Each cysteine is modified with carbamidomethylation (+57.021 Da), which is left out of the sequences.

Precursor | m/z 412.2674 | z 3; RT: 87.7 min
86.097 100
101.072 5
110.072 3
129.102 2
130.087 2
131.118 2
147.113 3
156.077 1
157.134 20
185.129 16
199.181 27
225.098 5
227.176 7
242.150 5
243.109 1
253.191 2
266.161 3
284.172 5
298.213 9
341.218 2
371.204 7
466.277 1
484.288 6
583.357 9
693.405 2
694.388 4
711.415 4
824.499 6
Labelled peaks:
  147.113 y1
  284.172 y2
  371.204 y3
  484.288 y4
  583.357 y5
  711.415 y6
  824.499 y7
  227.176 b2
  298.213 b3
  129.102 y1-H2O
  130.087 y1-NH3
  266.161 y2-H2O
  466.277 y4-H2O
  693.405 y6-H2O
  694.388 y6-NH3
  199.181 a2
  157.134 int(IA-CO)
  185.129 int(IA)
  225.098 int(SH)
  242.150 int(LQ)
  341.218 int(LQV)
  86.097 immonium L/I
  101.072 immonium Q
  110.072 immonium H
Putative peptide: LIALLQVLSHK, confident
Modified residues: none | Calculated monoisotopic mass: 1233.7809 Da | Precursor error: -0.4 ppm | Share of listed intensity explained: 98% | Bond coverage: 9 of 10

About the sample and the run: Proteolysis was carried out with trypsin. Spectra from Q Exactive.